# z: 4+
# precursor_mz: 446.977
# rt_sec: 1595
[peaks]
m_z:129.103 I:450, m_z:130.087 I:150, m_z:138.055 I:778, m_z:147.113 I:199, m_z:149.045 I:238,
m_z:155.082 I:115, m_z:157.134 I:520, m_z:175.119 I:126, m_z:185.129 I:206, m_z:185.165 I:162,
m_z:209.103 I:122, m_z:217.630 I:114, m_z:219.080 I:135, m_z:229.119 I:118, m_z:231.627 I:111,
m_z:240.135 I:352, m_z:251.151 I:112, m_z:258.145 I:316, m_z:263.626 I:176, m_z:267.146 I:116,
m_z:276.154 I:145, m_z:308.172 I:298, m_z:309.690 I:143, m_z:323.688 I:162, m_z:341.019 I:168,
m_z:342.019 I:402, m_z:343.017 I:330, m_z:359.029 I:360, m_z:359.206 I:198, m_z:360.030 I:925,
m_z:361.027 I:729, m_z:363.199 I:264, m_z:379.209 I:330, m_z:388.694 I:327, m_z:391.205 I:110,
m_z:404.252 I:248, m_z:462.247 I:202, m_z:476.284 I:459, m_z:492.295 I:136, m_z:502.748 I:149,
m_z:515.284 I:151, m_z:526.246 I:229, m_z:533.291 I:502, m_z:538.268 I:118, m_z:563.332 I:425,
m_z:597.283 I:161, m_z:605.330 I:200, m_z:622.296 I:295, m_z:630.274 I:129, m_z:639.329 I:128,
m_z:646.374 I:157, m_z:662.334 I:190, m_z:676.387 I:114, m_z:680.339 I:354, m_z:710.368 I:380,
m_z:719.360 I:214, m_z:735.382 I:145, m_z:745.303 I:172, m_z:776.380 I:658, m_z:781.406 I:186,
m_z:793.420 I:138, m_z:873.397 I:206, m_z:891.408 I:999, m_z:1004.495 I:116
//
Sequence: AM(ox)GIHAIAIDGGEEKEK
Conf.: 99%
PTMs: oxidation on M2; Elemental formula: C75H125N21O27S; Theoretical neutral mass: 1783.8774 Da; Measured neutral mass: 1783.879 Da; Order taken from the database: A1-M2, G3-H5
Ions assigned: y1-H2O at 129.103; y1-NH3 at 130.087; y1 at 147.113; b2-CH4SO at 155.082; b2 at 219.080; y2-H2O at 258.145; b5(2+) at 263.626; y2 at 276.154; int. GIH at 308.172; int. GIHA at 379.209; y7(2+) at 388.694; b8(2+) at 391.205; y3 at 404.252; b5-CH4SO at 462.247; y9(2+) at 502.748; y4-H2O at 515.284; b5 at 526.246; y4 at 533.291; y10(2+) at 538.268; b6 at 597.283; y5 at 662.334; b7 at 710.368; y6 at 719.360; y7 at 776.380; b8 at 781.406; y8-H2O at 873.397; y8 at 891.408; y9 at 1004.495

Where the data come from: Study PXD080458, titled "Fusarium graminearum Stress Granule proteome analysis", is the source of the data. The biological source of the sample is Fusarium graminearum. Sample conditions: extract: stress granule-enriched fraction. For digestion, trypsin was used. Instrument of acquisition: Q Exactive.